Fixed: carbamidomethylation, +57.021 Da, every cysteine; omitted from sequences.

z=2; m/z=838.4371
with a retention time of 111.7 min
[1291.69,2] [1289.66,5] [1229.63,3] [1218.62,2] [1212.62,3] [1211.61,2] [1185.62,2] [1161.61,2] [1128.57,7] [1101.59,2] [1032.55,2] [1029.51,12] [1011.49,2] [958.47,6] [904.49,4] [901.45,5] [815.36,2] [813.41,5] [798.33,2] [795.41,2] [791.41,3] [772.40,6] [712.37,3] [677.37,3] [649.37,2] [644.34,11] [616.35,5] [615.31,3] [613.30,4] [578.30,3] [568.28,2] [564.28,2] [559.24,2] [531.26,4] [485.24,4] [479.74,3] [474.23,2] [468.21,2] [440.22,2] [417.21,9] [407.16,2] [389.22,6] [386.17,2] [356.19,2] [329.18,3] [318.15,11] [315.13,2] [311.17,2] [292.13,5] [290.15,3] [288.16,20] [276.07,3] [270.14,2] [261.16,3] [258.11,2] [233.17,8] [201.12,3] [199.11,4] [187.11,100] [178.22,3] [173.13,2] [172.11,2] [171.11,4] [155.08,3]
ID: FLPGYVGGIQEGAVTPA
Posterior probability: 0.99
Lower-ranked matches: -
Chemical formula: C78H118N18O23
Monoisotopic mass: 1674.8617 Da
Share of listed intensity explained: 62%
Cleavages seen: 11 of 16
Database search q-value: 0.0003
Source protein: 7-dehydrocholesterol reductase (DHCR7, Q9UBM7)
Residues: 121-137
Neutral mass: 1674.860 Da
Cleavage: one end was not made by the enzyme
Order taken from the database: F1-L2, P3-Y5, P16-A17
Ions assigned:
- 155.08: PG internal
- 171.11: GI internal
- 173.13: VT-CO internal
- 187.11: y2+
- 199.11: TP internal
- 201.12: VT internal
- 233.17: a2+
- 258.11: QE internal
- 261.16: b2+
- 270.14: y3-H2O+
- 288.16: y3+
- 315.13: QEG internal
- 318.15: PGY internal
- 329.18: GAVT internal
- 356.19: GGIQ internal
- 386.17: QEGA internal
- 417.21: PGYV internal
- 474.23: PGYVG internal
- 531.26: PGYVGG internal
- 578.30: b5+
- 649.37: a6+
- 677.37: b6+
- 791.41: b8+
- 904.49: b9+
- 1032.55: b10+
- 1161.61: b11+
- 1218.62: b12+
- 1289.66: b13+

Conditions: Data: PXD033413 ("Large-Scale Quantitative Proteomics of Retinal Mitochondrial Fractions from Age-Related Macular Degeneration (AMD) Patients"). The biological source of the sample is Homo sapiens. Experimental condition: material: retinal pigment epithelium, organelle-enriched fraction; clinical group: early AMD (Minnesota Grading System stage 2). The protease here was trypsin. Mass spectrometer: Orbitrap Fusion Lumos.